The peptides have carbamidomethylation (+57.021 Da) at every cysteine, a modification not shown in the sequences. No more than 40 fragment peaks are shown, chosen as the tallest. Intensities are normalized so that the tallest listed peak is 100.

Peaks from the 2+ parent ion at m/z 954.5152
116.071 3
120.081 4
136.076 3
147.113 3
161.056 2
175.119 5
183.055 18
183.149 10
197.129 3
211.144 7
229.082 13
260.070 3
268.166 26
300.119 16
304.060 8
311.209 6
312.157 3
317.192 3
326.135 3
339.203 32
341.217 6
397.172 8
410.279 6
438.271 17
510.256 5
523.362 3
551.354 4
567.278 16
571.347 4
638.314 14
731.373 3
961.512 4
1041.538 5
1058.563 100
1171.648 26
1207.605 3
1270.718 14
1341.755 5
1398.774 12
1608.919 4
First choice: [+27.9949]-EAAPLGAVLPPYLAAEAAR (fairly confident)
Mods: formylation on the N-terminus; Molecular formula: C87H138N22O26; Calculated mass: 1907.0153 Da; Error: +0.3 ppm; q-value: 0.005; Residues whose order the peaks leave open: E1-A2, P11-E16
Peak assignments: 1058.56 -> y10 | 339.20 -> internal APLG | 268.17 -> internal PLG | 1171.65 -> y11 | 438.27 -> internal PLGAV | 567.28 -> b6 | 300.12 -> b3 | 1270.72 -> y12 | 638.31 -> b7 | 229.08 -> b2 | 1398.77 -> y14 | 183.15 -> internal PL-CO | 397.17 -> b4 | 211.14 -> internal PL | 341.22 -> internal LGAV | 1341.76 -> y13 | 1041.54 -> y10-NH3 | 510.26 -> b5 | 175.12 -> y1 | 961.51 -> y9 | 1608.92 -> y16 | 551.35 -> internal PLGAVL | 317.19 -> y3 | 136.08 -> imm. Y

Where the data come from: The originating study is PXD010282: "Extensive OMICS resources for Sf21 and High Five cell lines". Species listed for the study: Spodoptera frugiperda and Trichoplusia ni. Sample conditions: strain: Sf21; material: cells; extract: tryptic peptides, high pH reversed-phase prefractionated; method: MaxQuant Andromeda peak list, HCD FTMS. Digestion protease: trypsin. The software merged each recognised isotope cluster into one peak at charge 1.